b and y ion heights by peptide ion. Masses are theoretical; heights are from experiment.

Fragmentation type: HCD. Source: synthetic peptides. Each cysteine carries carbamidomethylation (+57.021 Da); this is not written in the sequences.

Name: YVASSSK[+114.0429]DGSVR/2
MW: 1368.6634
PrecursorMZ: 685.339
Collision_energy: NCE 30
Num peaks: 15
175.119 4 y_1
263.139 57 b_2
334.176 15 b_3
418.241 13 y_4
431.723 5 y_7^2+
475.239 8 y_8^2+
518.755 18 y_9^2+
533.268 23 y_5
554.273 45 y_10^2+
603.807 12 y_11^2+
775.406 7 y_6
862.438 24 y_7
949.470 32 y_8
1036.502 46 y_9
1107.539 100 y_10

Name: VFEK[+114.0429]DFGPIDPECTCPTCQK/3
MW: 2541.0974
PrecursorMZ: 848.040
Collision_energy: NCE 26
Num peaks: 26
147.113 7 y_1
247.144 27 b_2
275.171 4 y_2
376.187 6 b_3
397.170 7 y_6^2+
435.202 11 y_3
527.709 7 y_8^2+
536.250 5 y_4
618.325 8 b_4
633.302 88 y_5
640.757 100 y_10^2+
698.271 19 y_11^2+
733.352 11 b_5
793.333 32 y_6
803.339 15 y_13^2+
831.850 10 y_14^2+
880.420 26 b_6
894.381 35 y_7
937.441 26 b_7
1054.411 39 y_8
1083.966 7 y_17^2+
1147.578 18 b_9
1183.454 12 y_9
1262.605 37 b_10
1280.507 60 y_10
1395.534 19 y_11

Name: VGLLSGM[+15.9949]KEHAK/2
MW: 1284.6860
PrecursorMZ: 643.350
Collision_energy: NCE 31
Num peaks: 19
147.113 39 y_1
157.097 12 b_2
218.150 32 y_2
270.181 91 b_3
355.209 18 y_3
383.265 12 b_4
452.221 24 y_8^2+
484.251 11 y_4
508.763 47 y_9^2+
534.779 14 b_10^2+
565.305 36 y_10^2+
570.298 16 b_11^2+
593.816 57 y_11^2+
612.346 8 y_5
816.403 37 y_7
903.435 100 y_8
931.492 7 b_9
1016.519 32 y_9
1068.551 8 b_10

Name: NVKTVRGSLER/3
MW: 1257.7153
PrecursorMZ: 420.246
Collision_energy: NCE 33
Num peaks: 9
175.119 14 y_1
214.119 2 b_2
304.162 1 y_2
359.204 1 y_6^2+
408.738 5 y_7^2+
459.262 38 y_8^2+
523.309 100 y_9^2+
561.299 6 y_5
572.844 19 y_10^2+

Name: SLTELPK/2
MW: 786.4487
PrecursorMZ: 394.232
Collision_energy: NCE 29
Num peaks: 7
147.113 9 y_1
201.123 100 b_2
244.166 72 y_2
357.250 17 y_3
486.292 7 y_4
587.340 70 y_5
700.424 3 y_6

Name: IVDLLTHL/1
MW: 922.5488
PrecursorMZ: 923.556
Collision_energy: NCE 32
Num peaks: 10
269.161 100 y_2
328.187 64 b_3
370.208 62 y_3
441.271 39 b_4
483.293 16 y_4
554.355 11 b_5
596.377 19 y_5
655.403 12 b_6
792.461 15 b_7
810.472 13 y_7

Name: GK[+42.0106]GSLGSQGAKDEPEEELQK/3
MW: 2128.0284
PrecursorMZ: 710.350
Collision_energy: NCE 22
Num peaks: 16
228.134 24 b_2
285.156 4 b_3
372.188 2 b_4
436.722 3 y_7^2+
485.272 3 b_5
629.307 5 b_13^2+
686.833 2 y_12^2+
750.862 1 y_13^2+
794.378 3 y_14^2+
822.889 21 y_15^2+
872.436 6 y_7
879.431 11 y_16^2+
922.947 11 y_17^2+
951.458 100 y_18^2+
1116.505 1 y_9
1257.607 1 b_13

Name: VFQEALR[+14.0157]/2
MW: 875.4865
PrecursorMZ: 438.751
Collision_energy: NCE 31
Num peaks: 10
189.135 25 y_1
247.144 12 b_2
302.219 7 y_2
315.682 2 y_5^2+
373.256 22 y_3
375.203 2 b_3
389.216 3 y_6^2+
502.298 52 y_4
630.357 100 y_5
777.425 28 y_6

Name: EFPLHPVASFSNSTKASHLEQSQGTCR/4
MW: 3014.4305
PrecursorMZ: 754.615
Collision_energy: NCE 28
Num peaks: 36
175.119 44 y_1
277.118 44 b_2
374.171 11 b_3
493.219 67 y_4
608.280 22 y_10^2+
621.277 33 y_5
624.314 33 b_5
651.796 11 y_11^2+
663.828 11 b_12^2+
687.315 22 y_12^2+
708.309 100 y_6
721.367 22 b_6
732.675 11 y_20^3+
751.362 44 y_13^2+
798.049 100 y_22^3+
799.061 67 b_22^3+
801.886 22 y_14^2+
836.368 89 y_7
843.735 44 y_23^3+
845.402 22 y_15^2+
894.437 11 b_25^3+
902.424 44 y_16^2+
913.780 33 y_25^3+
945.940 44 y_17^2+
965.411 89 y_8
969.479 11 b_18^2+
978.504 22 b_9
1019.474 33 y_18^2+
1062.990 22 y_19^2+
1078.495 22 y_9
1090.542 22 b_20^2+
1098.509 56 y_20^2+
1148.043 22 y_21^2+
1196.569 67 y_22^2+
1198.088 22 b_22^2+
1302.586 11 y_11

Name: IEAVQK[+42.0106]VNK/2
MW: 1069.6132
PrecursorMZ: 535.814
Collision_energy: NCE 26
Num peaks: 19
147.113 3 y_1
243.134 54 b_2
261.156 8 y_2
314.171 23 b_3
329.698 2 y_5^2+
360.224 5 y_3
379.232 2 y_6^2+
413.239 4 b_4
414.751 4 y_7^2+
479.272 3 y_8^2+
530.330 10 y_4
541.298 1 b_5
658.388 30 y_5
711.404 3 b_6
757.457 22 y_6
810.472 3 b_7
828.494 100 y_7
924.515 1 b_8
957.536 28 y_8